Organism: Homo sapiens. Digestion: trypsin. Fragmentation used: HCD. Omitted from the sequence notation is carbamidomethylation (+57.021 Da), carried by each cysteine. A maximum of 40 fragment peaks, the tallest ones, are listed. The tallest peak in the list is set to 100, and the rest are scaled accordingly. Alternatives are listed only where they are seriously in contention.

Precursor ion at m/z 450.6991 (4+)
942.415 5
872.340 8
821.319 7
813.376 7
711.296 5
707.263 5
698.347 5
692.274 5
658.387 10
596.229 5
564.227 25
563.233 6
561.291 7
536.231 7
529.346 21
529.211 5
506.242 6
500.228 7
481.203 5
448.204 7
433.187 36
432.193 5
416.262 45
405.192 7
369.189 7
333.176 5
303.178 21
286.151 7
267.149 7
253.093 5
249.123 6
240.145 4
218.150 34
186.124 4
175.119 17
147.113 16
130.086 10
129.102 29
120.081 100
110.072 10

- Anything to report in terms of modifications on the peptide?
  Yes - oxidation on M1.

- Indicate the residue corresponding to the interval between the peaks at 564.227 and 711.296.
  Gap: 147.069 | Match: phenylalanine (F) | Residue mass: 147.068

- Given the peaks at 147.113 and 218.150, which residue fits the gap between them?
  Subtraction gives 71.037, which matches the residue mass of alanine (A) (71.037).

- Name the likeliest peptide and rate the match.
  M[Oxidation]REMFFEDHIDDAK
Reliability: highly likely
Also possible: MREM[Oxidation]FFEDHIDDAK [less likely]
These differ only in where the modification sits.

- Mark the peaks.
  147.113 -> y1 | 218.150 -> y2 | 333.176 -> y3 | 448.204 -> y4 | 561.291 -> y5 | 698.347 -> y6 | 813.376 -> y7 | 942.415 -> y8 | 433.187 -> b3 | 564.227 -> b4 | 711.296 -> b5 | 129.102 -> y1-H2O | 130.086 -> y1-NH3 | 240.145 -> b2-CH4SO | 369.189 -> b3-CH4SO | 500.228 -> b4-CH4SO | 405.192 -> a3 | 536.231 -> a4 | 253.093 -> DH internal | 286.151 -> RE internal | 481.203 -> DHID internal | 110.072 -> imm(H) | 120.081 -> imm(F)

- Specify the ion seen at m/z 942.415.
  m/z 942.415 represents y8, namely the last 8 residues (EDHIDDAK), charge 1+.

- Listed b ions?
  b3, b4 and b5.

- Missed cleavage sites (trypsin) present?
  Total missed: 1 (after R2).